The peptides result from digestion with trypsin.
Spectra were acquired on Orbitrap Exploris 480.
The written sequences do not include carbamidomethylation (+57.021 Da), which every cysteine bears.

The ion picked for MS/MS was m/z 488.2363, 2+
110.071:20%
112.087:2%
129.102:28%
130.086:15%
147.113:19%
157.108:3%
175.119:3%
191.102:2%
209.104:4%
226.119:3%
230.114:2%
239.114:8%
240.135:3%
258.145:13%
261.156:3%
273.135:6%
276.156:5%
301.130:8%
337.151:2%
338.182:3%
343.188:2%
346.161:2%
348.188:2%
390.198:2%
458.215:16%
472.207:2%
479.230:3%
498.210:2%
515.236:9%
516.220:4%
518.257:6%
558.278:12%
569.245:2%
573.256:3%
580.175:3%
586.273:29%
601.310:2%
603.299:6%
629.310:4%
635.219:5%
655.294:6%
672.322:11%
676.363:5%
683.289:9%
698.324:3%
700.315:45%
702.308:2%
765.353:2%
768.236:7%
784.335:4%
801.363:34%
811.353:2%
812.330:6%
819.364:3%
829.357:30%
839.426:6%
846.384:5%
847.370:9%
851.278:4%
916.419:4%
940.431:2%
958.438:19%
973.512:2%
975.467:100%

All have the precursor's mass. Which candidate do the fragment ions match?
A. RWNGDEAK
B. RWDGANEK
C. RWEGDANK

Pick B, RWDGANEK. b and y ions matched in the spectrum: 4 for A, 11 for B and 5 for C.

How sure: 0.99
Peak labels: [(112.087, "imm(R-NH3)"), (129.102, "y1-H2O"), (130.086, "y1-NH3"), (147.113, "y1"), (258.145, "y2-H2O"), (276.156, "y2"), (343.188, "b2"), (390.198, "y3"), (458.215, "b3"), (479.230, "prec-H2O++"), (498.210, "b4-NH3"), (515.236, "b4"), (518.257, "y5"), (558.278, "a5"), (569.245, "b5-NH3"), (586.273, "b5"), (672.322, "a6"), (683.289, "b6-NH3"), (700.315, "b6"), (801.363, "a7"), (811.353, "b7-H2O"), (812.330, "b7-NH3"), (819.364, "y7"), (829.357, "b7"), (975.467, "prec")]
Likely also present: HYTNLSNK [z=2] - y2 261.156, b2 301.130, y3 348.188, b4 516.220, y6 676.363, y7 839.426